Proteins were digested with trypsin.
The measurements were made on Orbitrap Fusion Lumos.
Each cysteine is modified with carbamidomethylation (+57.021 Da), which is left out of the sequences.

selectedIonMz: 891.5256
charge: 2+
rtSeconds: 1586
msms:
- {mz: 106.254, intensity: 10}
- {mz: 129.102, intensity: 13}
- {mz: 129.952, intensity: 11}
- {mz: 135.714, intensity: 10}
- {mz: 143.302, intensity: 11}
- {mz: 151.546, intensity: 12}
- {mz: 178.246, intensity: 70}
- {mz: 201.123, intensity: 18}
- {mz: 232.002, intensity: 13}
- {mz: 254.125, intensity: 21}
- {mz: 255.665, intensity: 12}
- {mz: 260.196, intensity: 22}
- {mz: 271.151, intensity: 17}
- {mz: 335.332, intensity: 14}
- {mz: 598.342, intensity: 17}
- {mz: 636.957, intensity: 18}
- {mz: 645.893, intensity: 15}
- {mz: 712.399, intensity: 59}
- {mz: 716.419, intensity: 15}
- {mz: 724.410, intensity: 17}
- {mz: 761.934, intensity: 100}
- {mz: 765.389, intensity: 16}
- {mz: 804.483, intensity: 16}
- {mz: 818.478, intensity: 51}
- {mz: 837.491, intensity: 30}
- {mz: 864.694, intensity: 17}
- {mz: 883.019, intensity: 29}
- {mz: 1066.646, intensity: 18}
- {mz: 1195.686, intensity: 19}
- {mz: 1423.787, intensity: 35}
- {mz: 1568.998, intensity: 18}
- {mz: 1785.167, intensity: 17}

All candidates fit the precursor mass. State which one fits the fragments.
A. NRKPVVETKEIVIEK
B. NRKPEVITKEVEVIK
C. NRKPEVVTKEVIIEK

Result: B, NRKPEVITKEVEVIK. b and y ions with a match: 2 for A, 12 for B and 3 for C.

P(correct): 99%
Marked peaks:
129.102 → y1-H2O
254.125 → b2-NH3
260.196 → y2
271.151 → b2
598.342 → b10 2+
712.399 → b12 2+
716.419 → y6
724.410 → b6
761.934 → b13 2+
818.478 → b14 2+
837.491 → b7
883.019 → p-NH3 2+
1066.646 → b9
1195.686 → b10
1423.787 → b12